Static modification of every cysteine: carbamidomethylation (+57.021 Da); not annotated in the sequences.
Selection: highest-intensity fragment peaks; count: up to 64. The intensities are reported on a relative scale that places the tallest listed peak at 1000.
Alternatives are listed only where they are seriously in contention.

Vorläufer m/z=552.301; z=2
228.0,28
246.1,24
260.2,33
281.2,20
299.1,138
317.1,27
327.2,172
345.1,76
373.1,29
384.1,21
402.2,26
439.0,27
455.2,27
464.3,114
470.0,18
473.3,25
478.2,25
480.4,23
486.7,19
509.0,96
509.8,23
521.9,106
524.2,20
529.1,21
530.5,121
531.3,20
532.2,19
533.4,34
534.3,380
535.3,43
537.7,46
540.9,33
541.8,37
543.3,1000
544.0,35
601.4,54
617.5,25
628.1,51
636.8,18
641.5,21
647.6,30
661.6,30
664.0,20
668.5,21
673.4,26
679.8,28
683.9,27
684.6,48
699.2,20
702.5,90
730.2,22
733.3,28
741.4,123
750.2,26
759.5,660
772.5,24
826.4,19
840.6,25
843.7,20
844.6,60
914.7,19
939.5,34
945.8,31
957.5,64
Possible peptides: {"(+43.01)-DSVGTDIILK": 0.80}
Identified fragments: 260.2 y2, 601.4 y5, 702.5 y6, 759.5 y7, 473.3 y9^2, 246.1 b2, 345.1 b3, 402.2 b4, 844.6 b8, 957.5 b9, 741.4 y7-H2O, 840.6 y8-H2O, 464.3 y9-H2O^2, 327.2 b3-H2O, 384.1 b4-H2O, 939.5 b9-H2O, 317.1 a3, 543.3 precursor-H2O^2

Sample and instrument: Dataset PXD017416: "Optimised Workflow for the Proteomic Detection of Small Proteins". Sample from Bacillus subtilis subsp. subtilis str. 168. Sample conditions: strain: 168 trp+; material: cells; extract: Lys-C digest; method: LTQ Orbitrap Elite, CID. The experiment used CID for fragmentation. MS2 resolution: low (0.5 m/z tolerance).